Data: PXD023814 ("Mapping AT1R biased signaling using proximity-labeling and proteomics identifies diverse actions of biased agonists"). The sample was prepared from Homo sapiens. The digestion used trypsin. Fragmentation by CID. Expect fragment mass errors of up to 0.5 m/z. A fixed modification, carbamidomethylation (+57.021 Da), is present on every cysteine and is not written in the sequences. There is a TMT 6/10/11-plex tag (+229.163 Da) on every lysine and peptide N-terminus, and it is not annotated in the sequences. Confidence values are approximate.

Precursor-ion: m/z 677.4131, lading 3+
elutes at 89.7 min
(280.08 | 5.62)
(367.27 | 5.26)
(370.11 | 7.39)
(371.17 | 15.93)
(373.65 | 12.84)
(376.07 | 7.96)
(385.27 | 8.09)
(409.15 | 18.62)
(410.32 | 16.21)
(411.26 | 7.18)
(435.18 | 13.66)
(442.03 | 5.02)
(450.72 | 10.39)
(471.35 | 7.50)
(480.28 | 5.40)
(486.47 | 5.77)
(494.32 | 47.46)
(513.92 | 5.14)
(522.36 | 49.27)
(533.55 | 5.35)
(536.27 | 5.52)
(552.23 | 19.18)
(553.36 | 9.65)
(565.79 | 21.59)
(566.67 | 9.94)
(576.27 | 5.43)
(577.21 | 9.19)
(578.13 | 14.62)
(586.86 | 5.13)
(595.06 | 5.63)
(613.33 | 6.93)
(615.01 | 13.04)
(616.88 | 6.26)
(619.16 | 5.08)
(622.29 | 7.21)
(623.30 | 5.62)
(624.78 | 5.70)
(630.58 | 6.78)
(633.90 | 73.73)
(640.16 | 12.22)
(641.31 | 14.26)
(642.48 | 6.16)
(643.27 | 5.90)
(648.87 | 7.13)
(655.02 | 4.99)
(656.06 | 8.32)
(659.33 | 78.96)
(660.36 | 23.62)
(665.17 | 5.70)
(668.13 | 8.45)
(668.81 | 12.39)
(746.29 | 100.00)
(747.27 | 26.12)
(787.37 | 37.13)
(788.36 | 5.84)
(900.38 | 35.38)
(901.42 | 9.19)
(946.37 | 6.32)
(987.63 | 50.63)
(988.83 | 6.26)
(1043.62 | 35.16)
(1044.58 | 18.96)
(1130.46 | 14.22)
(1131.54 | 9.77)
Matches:
1) PLLSFISPSIPITFLR (prob. 0.99)
Formula: C96[13C]4H161N20[15N]O23
Theoretical neutral mass: 2029.2179 Da
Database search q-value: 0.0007
Precursor neutral mass: 2029.217 Da
Order not shown by the fragments: P1-S4, S9-I10, P11-I12, F14-R16
Ion assignments: 435.18: y3+, 536.27: y4+, 746.29: y6+, 373.65: y6++, 946.37: y8+, 1043.62: y9+, 522.36: y9++, 1130.46: y10+, 565.79: y10++, 640.16: b4+, 787.37: b5+, 900.38: b6+, 450.72: b6++, 987.63: b7+, 494.32: b7++, 577.21: b9-H2O++, 633.90: b10-H2O++, 747.27: y6+ isotope, 788.36: b5+ isotope, 901.42: b6+ isotope, 988.83: b7+ isotope, 1044.58: y9+ isotope, 1131.54: y10+ isotope